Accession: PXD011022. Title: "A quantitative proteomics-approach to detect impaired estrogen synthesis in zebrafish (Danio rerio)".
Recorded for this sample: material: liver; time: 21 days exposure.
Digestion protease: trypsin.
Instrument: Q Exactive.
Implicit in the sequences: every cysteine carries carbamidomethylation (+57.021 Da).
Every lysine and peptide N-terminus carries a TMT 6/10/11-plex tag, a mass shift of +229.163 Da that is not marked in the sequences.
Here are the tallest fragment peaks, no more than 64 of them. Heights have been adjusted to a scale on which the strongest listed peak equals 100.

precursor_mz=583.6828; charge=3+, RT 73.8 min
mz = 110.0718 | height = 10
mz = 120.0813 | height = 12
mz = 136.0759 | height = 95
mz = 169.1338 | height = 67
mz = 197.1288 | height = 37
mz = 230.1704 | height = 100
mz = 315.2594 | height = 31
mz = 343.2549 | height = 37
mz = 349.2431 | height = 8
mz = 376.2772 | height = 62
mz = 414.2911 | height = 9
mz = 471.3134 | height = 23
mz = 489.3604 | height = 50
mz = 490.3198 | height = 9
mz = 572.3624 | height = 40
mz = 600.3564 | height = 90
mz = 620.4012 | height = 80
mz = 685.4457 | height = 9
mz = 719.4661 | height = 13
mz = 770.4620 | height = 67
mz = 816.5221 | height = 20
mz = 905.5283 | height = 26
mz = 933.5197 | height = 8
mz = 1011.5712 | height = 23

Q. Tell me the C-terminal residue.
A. Lysine, K.

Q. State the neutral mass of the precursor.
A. 1748.027 Da, from (m/z − 1.00728) × 3.

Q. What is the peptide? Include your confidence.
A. IAGEIGYPVMIK
Confidence in the match: near certain

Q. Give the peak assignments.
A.
  230.1704 tag ion
  136.0759 immonium Y
  600.3564 b4
  620.4012 y3
  169.1338 int(PV-CO)
  770.4620 b6
  376.2772 y1
  489.3604 y2
  572.3624 a4
  343.2549 b1
  197.1288 int(PV)
  315.2594 a1
  905.5283 a7
  471.3134 b3
  816.5221 y5
  719.4661 y4
  414.2911 b2
  933.5197 b7

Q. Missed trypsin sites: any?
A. None present.